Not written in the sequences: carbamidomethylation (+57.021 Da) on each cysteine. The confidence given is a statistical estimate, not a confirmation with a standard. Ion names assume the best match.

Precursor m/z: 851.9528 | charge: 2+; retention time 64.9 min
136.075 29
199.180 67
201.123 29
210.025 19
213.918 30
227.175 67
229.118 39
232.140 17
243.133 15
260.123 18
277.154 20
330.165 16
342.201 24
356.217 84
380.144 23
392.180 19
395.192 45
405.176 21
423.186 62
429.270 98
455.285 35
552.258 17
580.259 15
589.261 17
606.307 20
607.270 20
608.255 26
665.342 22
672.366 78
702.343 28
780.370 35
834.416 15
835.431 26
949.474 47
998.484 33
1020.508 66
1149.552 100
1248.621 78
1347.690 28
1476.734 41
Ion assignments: 232.140 [y2 +GR] | 672.366 [y6] | 835.431 [y7 +Y] | 949.474 [y8 +N] | 1020.508 [y9 +A] | 1149.552 [y10 +E] | 1248.621 [y11 +V] | 1347.690 [y12 +V] | 1476.734 [y13 +E] | 227.175 [b2 +II] | 356.217 [b3 +E] | 455.285 [b4 +V] | 665.342 [y12-H2O 2+] | 199.180 [a2] | 201.123 [int. EV-CO] | 229.118 [int. EV] | 243.133 [int. IE] | 342.201 [int. IEV] | 136.075 [immonium Y]
Best candidate: IIEVVEANYPETLGR, probability 99%
Modified residues: none | Molecular formula: C76H123N19O25 | Calculated mass: 1701.8938 Da | Matched intensity: 60% | Backbone bonds with an ion: 9 of 14 | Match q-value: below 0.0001 | From protein: SEC14-like protein 1 (Sec14l1, A8Y5H7) | Protein positions: 417-431 | Species: Mus musculus | Neutral mass: 1701.891 Da | Order not fixed by the main ion series: P10-L13, G14-R15

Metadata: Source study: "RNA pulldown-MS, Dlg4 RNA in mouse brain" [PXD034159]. The sample is from Mus musculus. Sample details: material: brain lysate; extract: RNA pulldown eluate (biotin elution). Digestion protease: trypsin. The mass spectrometer used for acquisition was Q Exactive HF.